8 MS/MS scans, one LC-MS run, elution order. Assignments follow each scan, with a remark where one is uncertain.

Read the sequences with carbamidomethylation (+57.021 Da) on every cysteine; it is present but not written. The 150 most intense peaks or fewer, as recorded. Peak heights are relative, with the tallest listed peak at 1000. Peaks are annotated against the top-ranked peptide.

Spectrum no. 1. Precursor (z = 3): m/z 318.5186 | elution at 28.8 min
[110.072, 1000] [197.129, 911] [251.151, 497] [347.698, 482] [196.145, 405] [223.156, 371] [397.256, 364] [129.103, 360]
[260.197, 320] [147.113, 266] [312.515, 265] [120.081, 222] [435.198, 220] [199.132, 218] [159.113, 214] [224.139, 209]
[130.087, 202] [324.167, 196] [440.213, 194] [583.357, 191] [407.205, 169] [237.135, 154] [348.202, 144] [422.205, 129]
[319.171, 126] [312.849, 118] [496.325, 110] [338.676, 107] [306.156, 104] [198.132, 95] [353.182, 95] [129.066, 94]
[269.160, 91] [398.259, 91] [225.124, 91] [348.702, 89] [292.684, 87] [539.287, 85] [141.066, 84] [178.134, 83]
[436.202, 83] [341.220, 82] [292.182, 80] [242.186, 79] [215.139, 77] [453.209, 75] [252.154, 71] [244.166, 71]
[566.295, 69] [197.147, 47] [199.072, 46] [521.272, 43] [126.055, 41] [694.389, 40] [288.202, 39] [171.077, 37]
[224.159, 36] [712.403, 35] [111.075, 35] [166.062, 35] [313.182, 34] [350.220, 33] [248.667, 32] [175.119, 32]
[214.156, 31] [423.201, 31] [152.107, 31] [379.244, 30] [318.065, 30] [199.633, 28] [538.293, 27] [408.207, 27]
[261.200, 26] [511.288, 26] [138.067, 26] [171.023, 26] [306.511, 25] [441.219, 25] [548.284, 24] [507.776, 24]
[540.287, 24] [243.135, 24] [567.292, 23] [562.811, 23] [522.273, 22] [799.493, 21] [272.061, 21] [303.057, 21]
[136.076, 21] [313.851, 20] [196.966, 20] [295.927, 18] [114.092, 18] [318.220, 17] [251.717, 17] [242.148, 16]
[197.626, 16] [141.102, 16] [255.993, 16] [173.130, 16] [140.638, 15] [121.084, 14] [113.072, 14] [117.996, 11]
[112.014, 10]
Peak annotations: y(1) +K = 147.113; y(2) +L = 260.197; y(3) +H = 397.256; y(3)(2+) = 199.132; y(4) +V = 496.325; y(4)(2+) = 248.667; y(5) +S = 583.357; y(5)(2+) = 292.182; y(6) +E = 712.403; b(2) +QL = 242.148; y(1)-18 = 129.103; y(1)-17 = 130.087; y(2)-18 = 242.186; y(3)-18 = 379.244; y(6)-18 = 694.389; y(6)-18(2+) = 347.698; b(2)-18 = 224.139; b(2)-17 = 225.124; b(3)-18 = 353.182; b(4)-18 = 440.213; b(5)-18 = 539.287; b(6)-18(2+) = 338.676; a(2) = 214.156; prec-18(3+) = 312.515; LE-28 internal = 215.139; HL-28 internal = 223.156; VH internal = 237.135; LE internal = 243.135; HL internal = 251.151; SVH-18 internal = 306.156; SVH internal = 324.167; VHL internal = 350.220; ESVH internal = 453.209; Imm-H = 110.072; Imm-H isotope = 111.075; y(3)(2+) isotope = 199.633; HL-28 internal isotope = 224.159; HL internal isotope = 252.154; y(2) isotope = 261.200; prec-18(3+) isotope = 312.849; prec-18(3+) 2nd isotope = 313.182; y(6)-18(2+) isotope = 348.202; y(6)-18(2+) 2nd isotope = 348.702; y(3) isotope = 398.259; b(4)-18 isotope = 441.219; b(5)-18 isotope = 540.287
Best match: QLESVHLK (99%)
Cleavages seen: 6 of 7 | Protein: Suppressor of fused homolog (SUFU, Q9UMX1) | Position in protein: 365-372 | Organism: Homo sapiens | Order taken from the database: Q1-L2

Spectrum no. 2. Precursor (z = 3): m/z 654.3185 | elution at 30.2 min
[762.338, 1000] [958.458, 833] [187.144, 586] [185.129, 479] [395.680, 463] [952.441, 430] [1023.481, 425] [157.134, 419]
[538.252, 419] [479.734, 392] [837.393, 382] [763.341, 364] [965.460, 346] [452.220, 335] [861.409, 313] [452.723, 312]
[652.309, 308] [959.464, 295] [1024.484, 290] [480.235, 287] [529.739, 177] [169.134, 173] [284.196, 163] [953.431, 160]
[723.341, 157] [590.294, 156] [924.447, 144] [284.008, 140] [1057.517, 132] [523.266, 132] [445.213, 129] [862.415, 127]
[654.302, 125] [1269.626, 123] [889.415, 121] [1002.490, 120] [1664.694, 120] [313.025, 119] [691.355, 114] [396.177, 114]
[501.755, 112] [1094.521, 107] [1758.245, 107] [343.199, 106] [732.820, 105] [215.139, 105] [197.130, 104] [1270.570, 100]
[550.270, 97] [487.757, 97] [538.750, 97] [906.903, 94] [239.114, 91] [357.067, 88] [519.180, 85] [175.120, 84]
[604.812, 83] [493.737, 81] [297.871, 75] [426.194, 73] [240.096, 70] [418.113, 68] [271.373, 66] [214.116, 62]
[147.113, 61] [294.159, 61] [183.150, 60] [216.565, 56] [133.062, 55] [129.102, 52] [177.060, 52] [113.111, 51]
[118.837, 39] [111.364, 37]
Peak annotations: y(1) +R = 175.120; y(5) = 590.294; y(7) +GD = 762.338; y(8) +V = 861.409; y(9) +P = 958.458; y(9)(2+) = 479.734; y(10) +V = 1057.517; y(12) +PD = 1269.626; b(6) = 691.355; b(8)(2+) +PD = 452.220; b(9) +V = 1002.490; b(9)(2+) = 501.755; a(2) = 183.150; b(8)(2+) isotope = 452.723; y(9)(2+) isotope = 480.235; y(7) isotope = 763.341; y(8) isotope = 862.415; y(9) isotope = 959.464
Best match: LPNQTHPDVPVGDESQAR at M+1 (90%)
Cleavages seen: 7 of 17 | Protein: Serine--tRNA ligase, mitochondrial (SARS2, Q9NP81) | Position in protein: 170-187 | Organism: Homo sapiens | Order taken from the database: L1-H6, P7-D8, G12-D13, E14-A17

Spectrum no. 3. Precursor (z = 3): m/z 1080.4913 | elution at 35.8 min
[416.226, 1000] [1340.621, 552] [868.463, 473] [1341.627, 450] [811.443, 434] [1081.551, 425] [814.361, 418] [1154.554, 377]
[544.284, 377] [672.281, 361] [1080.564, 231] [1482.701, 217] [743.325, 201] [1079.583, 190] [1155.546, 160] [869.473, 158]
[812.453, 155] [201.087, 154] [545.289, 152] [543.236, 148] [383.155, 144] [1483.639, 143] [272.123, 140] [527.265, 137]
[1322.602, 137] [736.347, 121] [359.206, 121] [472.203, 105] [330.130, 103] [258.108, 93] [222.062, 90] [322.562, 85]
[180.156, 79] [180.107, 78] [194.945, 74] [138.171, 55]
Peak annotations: y(3) +PSR = 359.206; y(3)(2+) = 180.107; y(4) +G = 416.226; y(5) +Q = 544.284; y(8) +PGL = 811.443; y(9) +G = 868.463; y(12) +GDN = 1154.554; y(14) +GE = 1340.621; y(16) +AA = 1482.701; b(2) +EA = 201.087; b(3) +E = 330.130; b(7) = 672.281; b(8) +A = 743.325; b(9) +A = 814.361; y(14)-18 = 1322.602; b(4)-18 = 383.155; EQ internal = 258.108; AEA internal = 272.123; y(5) isotope = 545.289; y(8) isotope = 812.453; y(9) isotope = 869.473; y(14) isotope = 1341.627
Best match: EAEAEAAAAGGEQEAQATAAAGEGDNGPGLQGPSR at M+1 (90%)
Cleavages seen: 13 of 34 | Protein: NAD-dependent protein deacetylase sirtuin-1 (SIRT1, Q96EB6) | Position in protein: 78-112 | Organism: Homo sapiens | Order taken from the database: E1-A2, A4-A7, G10-A19, G22-E23, G24-N26, P28-L30, P33-R35

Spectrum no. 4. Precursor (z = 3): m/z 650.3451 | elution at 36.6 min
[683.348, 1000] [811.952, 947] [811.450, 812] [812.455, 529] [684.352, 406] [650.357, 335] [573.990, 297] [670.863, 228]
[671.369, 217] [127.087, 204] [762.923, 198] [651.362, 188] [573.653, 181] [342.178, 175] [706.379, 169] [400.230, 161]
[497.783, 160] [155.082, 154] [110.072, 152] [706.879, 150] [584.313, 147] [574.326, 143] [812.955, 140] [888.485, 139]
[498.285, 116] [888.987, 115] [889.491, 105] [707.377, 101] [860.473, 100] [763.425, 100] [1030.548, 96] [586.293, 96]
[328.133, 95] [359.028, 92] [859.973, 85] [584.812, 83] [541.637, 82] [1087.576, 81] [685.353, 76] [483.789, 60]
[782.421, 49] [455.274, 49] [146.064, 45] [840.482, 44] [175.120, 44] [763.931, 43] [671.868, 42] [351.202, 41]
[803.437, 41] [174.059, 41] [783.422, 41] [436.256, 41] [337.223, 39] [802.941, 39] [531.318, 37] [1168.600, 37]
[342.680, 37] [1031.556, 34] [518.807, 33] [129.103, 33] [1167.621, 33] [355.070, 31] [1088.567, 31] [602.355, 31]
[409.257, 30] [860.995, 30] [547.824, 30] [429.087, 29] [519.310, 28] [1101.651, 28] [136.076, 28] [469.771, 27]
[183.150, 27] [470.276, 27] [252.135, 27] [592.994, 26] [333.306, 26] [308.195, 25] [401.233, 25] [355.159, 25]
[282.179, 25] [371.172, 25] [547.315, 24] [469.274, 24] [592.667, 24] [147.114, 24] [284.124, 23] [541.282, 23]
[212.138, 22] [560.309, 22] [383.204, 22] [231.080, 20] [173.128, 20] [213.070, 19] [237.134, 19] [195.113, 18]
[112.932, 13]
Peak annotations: y(1) +R = 175.120; y(4) +AGP = 400.230; y(6) +GE = 586.293; y(7) +P = 683.348; y(7)(2+) = 342.178; y(8) +V = 782.421; y(11) +PAH = 1087.576; y(13)(2+) +PR = 670.863; y(14)(2+) +A = 706.379; y(15)(2+) +L = 762.923; y(16)(2+) +P = 811.450; y(17)(2+) +P = 859.973; y(17)(3+) = 573.653; y(18)(2+) +G = 888.485; b(1) +[Acetyl]-M = 174.059; b(2) +G = 231.080; b(3) +P = 328.133; b(10) = 1030.548; b(11) +H = 1167.621; b(11)(2+) = 584.313; y(4)-17 = 383.204; y(16)-17(2+) = 802.941; b(2)-18 = 213.070; a(1) = 146.064; GP-28 internal = 127.087; GP internal = 155.082; PP internal = 195.113; HV internal = 237.134; GPP internal = 252.135; PLA internal = 282.179; PGE internal = 284.124; PPL internal = 308.195; PGEA internal = 355.159; Imm-H = 110.072; y(7)(2+) isotope = 342.680; y(4) isotope = 401.233; y(17)(3+) isotope = 573.990; y(17)(3+) 2nd isotope = 574.326; b(11)(2+) isotope = 584.812; y(13)(2+) isotope = 671.369; y(13)(2+) 2nd isotope = 671.868; y(7) isotope = 684.352; y(7) 2nd isotope = 685.353; y(14)(2+) isotope = 706.879; y(14)(2+) 2nd isotope = 707.377; y(15)(2+) isotope = 763.425; y(15)(2+) 2nd isotope = 763.931; y(8) isotope = 783.422; y(16)-17(2+) isotope = 803.437; y(16)(2+) isotope = 811.952; y(16)(2+) 2nd isotope = 812.455; y(16)(2+) 3rd isotope = 812.955; y(17)(2+) isotope = 860.473; y(18)(2+) isotope = 888.987; y(18)(2+) 2nd isotope = 889.491; b(10) isotope = 1031.556
Best match: [Acetyl]-MGPPLAPRPAHVPGEAGPR (99%)
Cleavages seen: 13 of 18 | Protein: Zinc finger protein 785 (ZNF785, A8K8V0) | Position in protein: 1-19 | Organism: Homo sapiens | Order taken from the database: P7-R8, P9-A10, G14-E15, A16-P18

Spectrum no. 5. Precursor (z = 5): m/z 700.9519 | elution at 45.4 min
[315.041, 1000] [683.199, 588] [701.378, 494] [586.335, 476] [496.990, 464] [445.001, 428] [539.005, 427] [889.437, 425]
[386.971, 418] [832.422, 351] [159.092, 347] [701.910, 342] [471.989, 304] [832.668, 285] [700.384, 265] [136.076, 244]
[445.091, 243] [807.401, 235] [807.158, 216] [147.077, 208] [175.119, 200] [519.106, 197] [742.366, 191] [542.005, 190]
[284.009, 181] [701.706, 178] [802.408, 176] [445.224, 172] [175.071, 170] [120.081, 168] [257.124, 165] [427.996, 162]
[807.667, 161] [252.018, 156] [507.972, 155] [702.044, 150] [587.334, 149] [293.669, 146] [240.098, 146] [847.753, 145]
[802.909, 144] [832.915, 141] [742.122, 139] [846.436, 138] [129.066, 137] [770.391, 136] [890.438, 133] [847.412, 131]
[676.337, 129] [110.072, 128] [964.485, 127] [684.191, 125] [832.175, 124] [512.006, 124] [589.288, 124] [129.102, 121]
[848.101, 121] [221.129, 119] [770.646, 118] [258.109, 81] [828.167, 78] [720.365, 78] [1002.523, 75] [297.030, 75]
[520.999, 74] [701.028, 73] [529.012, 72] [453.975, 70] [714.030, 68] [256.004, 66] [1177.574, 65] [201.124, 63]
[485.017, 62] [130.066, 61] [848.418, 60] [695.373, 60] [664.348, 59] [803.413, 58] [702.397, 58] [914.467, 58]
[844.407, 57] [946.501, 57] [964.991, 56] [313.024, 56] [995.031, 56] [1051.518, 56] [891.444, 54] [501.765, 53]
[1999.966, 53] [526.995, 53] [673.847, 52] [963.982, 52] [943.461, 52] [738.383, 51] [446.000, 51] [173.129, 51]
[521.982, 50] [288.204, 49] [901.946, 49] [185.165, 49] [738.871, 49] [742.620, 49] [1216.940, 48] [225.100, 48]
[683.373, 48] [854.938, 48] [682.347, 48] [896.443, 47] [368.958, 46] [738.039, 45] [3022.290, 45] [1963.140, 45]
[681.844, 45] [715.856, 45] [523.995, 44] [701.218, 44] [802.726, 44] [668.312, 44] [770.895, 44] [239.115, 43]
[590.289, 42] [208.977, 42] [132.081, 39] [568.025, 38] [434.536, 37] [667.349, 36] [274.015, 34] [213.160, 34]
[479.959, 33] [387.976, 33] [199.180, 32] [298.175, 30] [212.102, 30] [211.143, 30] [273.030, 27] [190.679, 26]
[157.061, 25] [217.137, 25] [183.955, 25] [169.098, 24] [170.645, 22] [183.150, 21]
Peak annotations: y(1) +R = 175.119; y(5) = 586.335; y(5)(2+) = 293.669; y(7) +TD = 802.408; y(8) +S = 889.437; y(8)(2+) = 445.224; y(9) +L = 1002.523; y(9)(2+) = 501.765; y(12)(2+) +SSW = 681.844; y(13)(2+) +I = 738.383; y(17)(2+) = 963.982; y(19)(3+) +NV = 714.030; y(23)(3+) = 847.412; b(2) +SS = 175.071; b(21)(3+) = 742.366; b(2)-18 = 157.061; b(3)-18 = 258.109; a(2) = 147.077; Imm-H = 110.072; Imm-F = 120.081; Imm-W = 159.092; y(5) isotope = 587.334; y(12)(2+) isotope = 682.347; y(7) isotope = 803.413; y(23)(3+) isotope = 847.753; y(8) isotope = 890.438; y(8) 2nd isotope = 891.444; y(17)(2+) isotope = 964.485; y(17)(2+) 2nd isotope = 964.991
Best match: SSTFLSHSISNQANVHQSVISSWLSTDPAKDR at M+1 (85%); alternatively other (15%)
Cleavages seen: 12 of 31 | Protein: Nucleoporin Nup43 (NUP43, Q8NFH3) | Position in protein: 308-339 | Organism: Homo sapiens | Order taken from the database: T3-I9, S10-A13, N14-V15, H16-V19, S22-W23, T26-D27, P28-D31

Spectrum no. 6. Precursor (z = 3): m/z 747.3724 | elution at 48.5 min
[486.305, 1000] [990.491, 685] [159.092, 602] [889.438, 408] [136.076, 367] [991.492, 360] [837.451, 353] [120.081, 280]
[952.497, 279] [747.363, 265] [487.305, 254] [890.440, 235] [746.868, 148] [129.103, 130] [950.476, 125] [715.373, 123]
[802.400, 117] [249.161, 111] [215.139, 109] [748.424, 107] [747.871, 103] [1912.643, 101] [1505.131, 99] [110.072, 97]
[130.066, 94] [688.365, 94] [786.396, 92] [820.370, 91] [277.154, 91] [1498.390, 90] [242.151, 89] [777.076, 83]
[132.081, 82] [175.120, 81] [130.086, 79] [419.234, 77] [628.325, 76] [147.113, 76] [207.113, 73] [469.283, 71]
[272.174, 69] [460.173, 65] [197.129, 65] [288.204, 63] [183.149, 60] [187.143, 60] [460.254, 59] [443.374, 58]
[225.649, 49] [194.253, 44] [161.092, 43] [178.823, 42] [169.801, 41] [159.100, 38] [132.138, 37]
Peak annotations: y(1) +R = 175.120; y(2) +I = 288.204; y(4) +PT = 486.305; y(6) +SD = 688.365; y(7) +N = 802.400; y(8) +S = 889.438; y(9) +T = 990.491; b(2) +IY = 277.154; b(9) = 950.476; y(4)-17 = 469.283; a(2) = 249.161; IT-28 internal = 187.143; IT-18 internal = 197.129; IT internal = 215.139; Imm-F = 120.081; Imm-Y = 136.076; Imm-W = 159.092; y(4) isotope = 487.305; y(8) isotope = 890.440; y(9) isotope = 991.492
Best match: IYANNFAGVWITSNSDPTIR at M+1 (40%); alternatively IYAN[Deamidated]NFAGVWITSNSDPTIR (25%); alternatively IYANN[Deamidated]FAGVWITSNSDPTIR (20%)
Protein: F-box only protein 11 (FBXO11, Q86XK2) | Position in protein: 520-539 | Organism: Homo sapiens

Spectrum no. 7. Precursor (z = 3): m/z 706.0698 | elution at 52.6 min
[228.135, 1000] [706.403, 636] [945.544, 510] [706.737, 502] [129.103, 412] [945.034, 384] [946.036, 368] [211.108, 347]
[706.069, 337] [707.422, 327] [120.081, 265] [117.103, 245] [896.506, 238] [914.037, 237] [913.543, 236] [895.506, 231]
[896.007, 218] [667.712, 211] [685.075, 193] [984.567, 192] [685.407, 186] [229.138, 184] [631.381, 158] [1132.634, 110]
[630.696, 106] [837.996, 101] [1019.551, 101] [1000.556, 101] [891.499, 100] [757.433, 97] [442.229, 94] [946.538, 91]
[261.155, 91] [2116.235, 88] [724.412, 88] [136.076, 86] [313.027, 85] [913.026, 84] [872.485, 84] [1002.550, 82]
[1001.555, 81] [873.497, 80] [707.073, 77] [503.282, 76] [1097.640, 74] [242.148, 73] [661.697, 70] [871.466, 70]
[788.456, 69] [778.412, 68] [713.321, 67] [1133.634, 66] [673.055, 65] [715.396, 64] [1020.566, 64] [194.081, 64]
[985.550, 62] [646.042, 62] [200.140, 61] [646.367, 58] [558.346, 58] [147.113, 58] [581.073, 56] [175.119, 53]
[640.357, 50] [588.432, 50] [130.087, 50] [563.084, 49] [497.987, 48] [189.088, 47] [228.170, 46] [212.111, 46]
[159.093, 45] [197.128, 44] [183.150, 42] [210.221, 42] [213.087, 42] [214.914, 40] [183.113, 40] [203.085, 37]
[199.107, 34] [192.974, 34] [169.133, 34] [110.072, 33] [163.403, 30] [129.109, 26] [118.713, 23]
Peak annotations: y(1) +K = 147.113; y(2) +N = 261.155; y(4) +EL = 503.282; y(5) +K = 631.381; y(6) +M[Oxidation] = 778.412; y(7) +I = 891.499; y(8) +Q = 1019.551; y(9) +L = 1132.634; y(12)(2+) +MAI = 724.412; y(13)(2+) +K = 788.456; y(14)(2+) +V = 837.996; y(15)(2+) +D = 895.506; y(16)(2+) +V = 945.034; b(2) +VQ = 228.135; b(4) +VD = 442.229; b(8) = 871.466; b(9) +I = 984.567; b(10) +L = 1097.640; b(17)(2+) = 985.550; y(1)-18 = 129.103; y(1)-17 = 130.087; y(8)-17 = 1002.550; y(12)-18(2+) = 715.396; y(17)-17(2+) = 1000.556; b(2)-17 = 211.108; a(2) = 200.140; prec(3+) = 706.069; MA internal = 203.085; VK internal = 228.170; LQ internal = 242.148; b(2)-17 isotope = 212.111; b(2) isotope = 229.138; prec(3+) isotope = 706.403; prec(3+) 2nd isotope = 706.737; prec(3+) 3rd isotope = 707.073; y(15)(2+) isotope = 896.007; y(15)(2+) 2nd isotope = 896.506; y(16)(2+) isotope = 945.544; y(9) isotope = 1133.634
Best match: VQVDVKMAILQIM[Oxidation]KELNK (99%)
Cleavages seen: 14 of 17 | Protein: Transcription intermediary factor 1-beta (TRIM28, Q13263) | Position in protein: 291-308 | Organism: Homo sapiens | Order taken from the database: V1-Q2, M7-A8, E15-L16

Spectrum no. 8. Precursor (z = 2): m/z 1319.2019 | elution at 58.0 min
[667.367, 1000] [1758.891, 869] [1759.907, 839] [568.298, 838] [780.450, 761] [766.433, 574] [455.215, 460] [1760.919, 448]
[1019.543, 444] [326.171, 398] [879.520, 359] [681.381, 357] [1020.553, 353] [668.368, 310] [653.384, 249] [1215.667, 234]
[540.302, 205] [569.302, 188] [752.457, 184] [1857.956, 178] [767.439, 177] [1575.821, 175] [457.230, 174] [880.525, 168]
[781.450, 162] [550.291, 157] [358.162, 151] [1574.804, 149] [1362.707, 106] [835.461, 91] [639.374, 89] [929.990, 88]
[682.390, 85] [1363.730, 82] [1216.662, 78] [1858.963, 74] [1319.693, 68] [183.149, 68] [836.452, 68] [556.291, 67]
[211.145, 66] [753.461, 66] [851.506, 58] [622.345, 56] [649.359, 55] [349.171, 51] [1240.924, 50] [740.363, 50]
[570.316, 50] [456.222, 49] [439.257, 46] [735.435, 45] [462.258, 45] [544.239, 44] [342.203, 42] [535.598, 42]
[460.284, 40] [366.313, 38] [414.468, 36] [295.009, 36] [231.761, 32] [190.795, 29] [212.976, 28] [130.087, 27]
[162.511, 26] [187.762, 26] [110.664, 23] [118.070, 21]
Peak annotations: y(3) +SDK = 349.171; y(4) +L = 462.258; y(7) +PYL = 835.461; y(9) +PS = 1019.543; y(11) +PV = 1215.667; y(12) +F = 1362.707; y(14) +PD = 1574.804; y(16) +PS = 1758.891; y(17) +V = 1857.956; b(2) +IP = 211.145; b(4) +LD = 439.257; b(5) +E = 568.298; b(6) +L = 681.381; b(7) +V = 780.450; b(8) +V = 879.520; y(1)-17 = 130.087; b(5)-18 = 550.291; a(2) = 183.149; a(5) = 540.302; a(6) = 653.384; a(7) = 752.457; PLD internal = 326.171; ELV internal = 342.203; LDE internal = 358.162; PLDE internal = 455.215; DELV internal = 457.230; PSPDF internal = 544.239; PLDELV internal = 667.367; PLDE internal isotope = 456.222; b(5) isotope = 569.302; PLDELV internal isotope = 668.368; b(6) isotope = 682.390; a(7) isotope = 753.461; b(7) isotope = 781.450; b(8) isotope = 880.525; y(9) isotope = 1020.553; y(11) isotope = 1216.662; y(16) isotope = 1759.907; y(16) 2nd isotope = 1760.919; y(17) isotope = 1858.963
Best match: IPLDELVVPSPDFPVPSPYLLSDK (98%)
Cleavages seen: 13 of 23 | Protein: BEN domain-containing protein 3 (BEND3, Q5T5X7) | Position in protein: 701-724 | Organism: Homo sapiens | Order taken from the database: I1-P2, L3-D4, P9-S10, P11-D12, P14-V15, P16-S17, P18-L20, S22-K24

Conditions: Sample source (organism): Homo sapiens. The digest was prepared with trypsin. Precursors were fragmented using HCD.